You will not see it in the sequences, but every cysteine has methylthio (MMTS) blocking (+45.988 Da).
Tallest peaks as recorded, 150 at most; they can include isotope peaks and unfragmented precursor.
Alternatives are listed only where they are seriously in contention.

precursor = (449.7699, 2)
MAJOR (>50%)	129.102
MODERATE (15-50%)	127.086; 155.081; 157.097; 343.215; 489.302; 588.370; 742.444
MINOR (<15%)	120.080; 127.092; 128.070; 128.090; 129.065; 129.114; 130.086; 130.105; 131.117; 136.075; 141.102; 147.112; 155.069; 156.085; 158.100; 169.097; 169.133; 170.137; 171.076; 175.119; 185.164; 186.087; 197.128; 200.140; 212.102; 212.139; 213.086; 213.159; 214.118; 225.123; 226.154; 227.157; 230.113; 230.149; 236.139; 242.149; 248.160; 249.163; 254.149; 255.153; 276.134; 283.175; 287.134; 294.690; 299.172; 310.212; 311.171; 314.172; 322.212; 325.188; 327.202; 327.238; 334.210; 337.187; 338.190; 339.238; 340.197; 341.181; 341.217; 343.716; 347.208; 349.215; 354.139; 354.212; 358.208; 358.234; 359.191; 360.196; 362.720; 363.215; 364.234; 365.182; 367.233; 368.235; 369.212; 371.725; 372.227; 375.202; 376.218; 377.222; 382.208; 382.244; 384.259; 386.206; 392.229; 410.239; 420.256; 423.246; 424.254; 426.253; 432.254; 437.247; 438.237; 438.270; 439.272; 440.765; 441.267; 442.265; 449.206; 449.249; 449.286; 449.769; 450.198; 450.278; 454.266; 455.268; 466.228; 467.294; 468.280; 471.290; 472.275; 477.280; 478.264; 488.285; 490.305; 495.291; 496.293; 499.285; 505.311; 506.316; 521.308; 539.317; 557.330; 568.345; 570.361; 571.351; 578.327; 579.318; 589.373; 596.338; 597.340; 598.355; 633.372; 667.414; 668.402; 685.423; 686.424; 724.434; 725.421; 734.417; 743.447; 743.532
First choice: GVGPVLQTK (0.99)
Modified residues: none
Elemental formula: C40H71N11O12
Calculated mass: 897.5284 Da
Precursor error: -3.5 ppm
Explained intensity: 87%
Backbone bonds with an ion: 7 of 8
From protein: LysM domain-containing protein (AXG93_4448s1050, A0A176VD03)
Position in protein: 1267-1275
Taxon: Marchantia polymorpha
Termini: one end was not made by the enzyme
Interpreted peaks:
* 147.112 = y1+
* 248.160 = y2+
* 376.218 = y3+
* 489.302 = y4+
* 588.370 = y5+
* 294.690 = y5++
* 685.423 = y6+
* 343.215 = y6++
* 742.444 = y7+
* 371.725 = y7++
* 157.097 = b2+
* 214.118 = b3+
* 311.171 = b4+
* 410.239 = b5+
* 130.086 = y1-NH3+
* 230.149 = y2-H2O+
* 358.208 = y3-H2O+
* 359.191 = y3-NH3+
* 471.290 = y4-H2O+
* 472.275 = y4-NH3+
* 570.361 = y5-H2O+
* 667.414 = y6-H2O+
* 668.402 = y6-NH3+
* 334.210 = y6-H2O++
* 724.434 = y7-H2O+
* 725.421 = y7-NH3+
* 362.720 = y7-H2O++
* 363.215 = y7-NH3++
* 392.229 = b5-H2O+
* 505.311 = b6-H2O+
* 633.372 = b7-H2O+
* 734.417 = b8-H2O+
* 129.102 = a2+
* 283.175 = a4+
* 382.244 = a5+
* 440.765 = p-H2O++
* 449.769 = p++
* 127.086 = int. GP-CO
* 155.081 = int. GP
* 169.133 = int. PV-CO
* 185.164 = int. VL-CO
* 197.128 = int. PV
* 212.102 = int. QT-H2O
* 213.159 = int. VL
* 230.113 = int. QT
* 242.149 = int. LQ
* 254.149 = int. VGP
* 310.212 = int. PVL
* 341.217 = int. VLQ
* 367.233 = int. GPVL
* 438.270 = int. PVLQ
* 442.265 = int. VLQT
* 539.317 = int. PVLQT
* 128.090 = int. GP-CO 13C
* 130.105 = a2+ 13C
* 156.085 = int. GP 13C
* 158.100 = b2+ 13C
* 170.137 = int. PV-CO 13C
* 249.163 = y2+ 13C
* 255.153 = int. VGP 13C
* 343.716 = y6++ 13C
* 360.196 = y3-NH3+ 13C
* 368.235 = int. GPVL 13C
* 372.227 = y7++ 13C
* 377.222 = y3+ 13C
* 439.272 = int. PVLQ 13C
* 441.267 = p-H2O++ 13C
* 490.305 = y4+ 13C
* 506.316 = b6-H2O+ 13C
* 589.373 = y5+ 13C
* 686.424 = y6+ 13C
* 743.447 = y7+ 13C

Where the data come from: The sample under study is from Marchantia polymorpha. The digestion used trypsin. Mass spectrometer: Orbitrap Exploris 480. Fragmentation method: HCD.